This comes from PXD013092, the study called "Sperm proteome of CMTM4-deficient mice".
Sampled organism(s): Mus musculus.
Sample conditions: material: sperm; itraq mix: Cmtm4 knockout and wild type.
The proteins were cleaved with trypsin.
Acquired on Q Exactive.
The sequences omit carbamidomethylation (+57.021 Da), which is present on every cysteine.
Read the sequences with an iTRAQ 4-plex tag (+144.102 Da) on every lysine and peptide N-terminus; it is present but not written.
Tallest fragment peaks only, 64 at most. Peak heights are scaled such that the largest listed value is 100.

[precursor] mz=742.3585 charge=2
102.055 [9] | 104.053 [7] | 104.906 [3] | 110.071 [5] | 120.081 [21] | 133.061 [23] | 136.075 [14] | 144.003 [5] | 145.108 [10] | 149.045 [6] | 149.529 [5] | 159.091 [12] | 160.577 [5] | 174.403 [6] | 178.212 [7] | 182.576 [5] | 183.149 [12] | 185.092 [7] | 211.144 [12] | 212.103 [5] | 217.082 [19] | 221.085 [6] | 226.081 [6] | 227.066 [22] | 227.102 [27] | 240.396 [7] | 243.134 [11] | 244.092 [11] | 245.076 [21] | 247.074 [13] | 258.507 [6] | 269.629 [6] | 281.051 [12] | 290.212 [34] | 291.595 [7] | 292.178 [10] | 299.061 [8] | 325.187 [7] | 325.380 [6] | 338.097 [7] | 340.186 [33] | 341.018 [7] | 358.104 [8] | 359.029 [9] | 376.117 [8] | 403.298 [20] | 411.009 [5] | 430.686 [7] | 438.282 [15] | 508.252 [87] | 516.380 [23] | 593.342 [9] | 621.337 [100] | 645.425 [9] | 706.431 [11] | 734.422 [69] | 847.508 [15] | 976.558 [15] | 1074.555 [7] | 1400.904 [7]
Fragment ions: 133.061 (y1); 292.178 (b1); 508.252 (b3); 621.337 (b4); 734.422 (b5); 847.508 (b6); 976.558 (b7); 244.092 (y2-H2O); 245.076 (y2-NH3); 593.342 (a4); 706.431 (a5); 217.082 (TD internal); 243.134 (LE internal); 247.074 (MD internal); 376.117 (EMD internal); 102.055 (Imm-E); 104.053 (Imm-M); 120.081 (Imm-F); 145.108 (cleaved tag)
Leading candidate: FTDLLLEMDEN (almost certain, 99%)
Elemental formula: C62[13C]3H102N13[15N]O23S
Share of listed intensity explained: 53%
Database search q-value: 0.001
Source protein: CUB and zona pellucida-like domain-containing protein 1 (Cuzd1, P70412)
Protein positions: 196-206
Organism: Mus musculus
Precursor neutral mass: 1482.702 Da
Peptide ends: one end was not made by the enzyme